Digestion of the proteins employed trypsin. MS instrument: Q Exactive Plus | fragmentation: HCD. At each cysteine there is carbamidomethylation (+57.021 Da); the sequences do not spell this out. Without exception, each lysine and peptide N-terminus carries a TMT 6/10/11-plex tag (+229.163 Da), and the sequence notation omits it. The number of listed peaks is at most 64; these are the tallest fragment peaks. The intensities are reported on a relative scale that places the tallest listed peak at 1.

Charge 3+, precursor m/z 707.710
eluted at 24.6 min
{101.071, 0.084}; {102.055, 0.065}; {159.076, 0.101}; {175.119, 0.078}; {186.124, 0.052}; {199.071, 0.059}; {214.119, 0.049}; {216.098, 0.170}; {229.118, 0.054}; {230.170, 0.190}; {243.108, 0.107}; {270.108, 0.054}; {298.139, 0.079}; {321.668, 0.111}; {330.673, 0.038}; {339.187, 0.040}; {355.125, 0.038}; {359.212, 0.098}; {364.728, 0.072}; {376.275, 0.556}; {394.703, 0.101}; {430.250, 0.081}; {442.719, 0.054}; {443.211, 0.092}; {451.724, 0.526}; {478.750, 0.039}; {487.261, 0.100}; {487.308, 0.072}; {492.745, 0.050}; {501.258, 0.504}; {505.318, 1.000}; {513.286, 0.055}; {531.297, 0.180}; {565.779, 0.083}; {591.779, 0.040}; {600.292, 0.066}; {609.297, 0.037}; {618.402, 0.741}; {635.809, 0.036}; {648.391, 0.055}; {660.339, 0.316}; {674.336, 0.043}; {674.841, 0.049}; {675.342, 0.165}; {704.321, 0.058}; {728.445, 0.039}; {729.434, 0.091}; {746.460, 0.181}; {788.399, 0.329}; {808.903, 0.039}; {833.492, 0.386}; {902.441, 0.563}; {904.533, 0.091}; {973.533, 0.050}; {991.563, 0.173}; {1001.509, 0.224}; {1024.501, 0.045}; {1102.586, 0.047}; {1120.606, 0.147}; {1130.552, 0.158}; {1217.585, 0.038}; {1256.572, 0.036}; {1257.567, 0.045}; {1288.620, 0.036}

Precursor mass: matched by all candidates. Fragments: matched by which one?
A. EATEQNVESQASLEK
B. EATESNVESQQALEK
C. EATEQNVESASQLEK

Answer C: EATEQNVESASQLEK. b and y ions matched in the spectrum: 15 for A, 7 for B and 18 for C.

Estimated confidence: high
Assignments: {"505.318": "y2", "618.402": "y3", "902.441": "b6", "376.275": "y1", "833.492": "y5", "788.399": "b5", "660.339": "b4", "1001.509": "b7", "230.170": "whole tag", "746.460": "y4", "531.297": "b3", "991.563": "y7", "216.098": "internal-SQ", "1130.552": "b8", "1120.606": "y8", "243.108": "internal-QN", "159.076": "internal-SA", "359.212": "b1", "729.434": "y4-NH3", "904.533": "y6", "101.071": "imm. Q", "430.250": "b2", "364.728": "y4-H2O^2", "487.308": "y2-H2O", "102.055": "imm. E", "513.286": "b3-H2O", "229.118": "internal-VE", "186.124": "internal-NV-CO", "214.119": "internal-NV", "1102.586": "y8-H2O", "728.445": "y4-H2O", "1217.585": "b9", "1288.620": "b10"}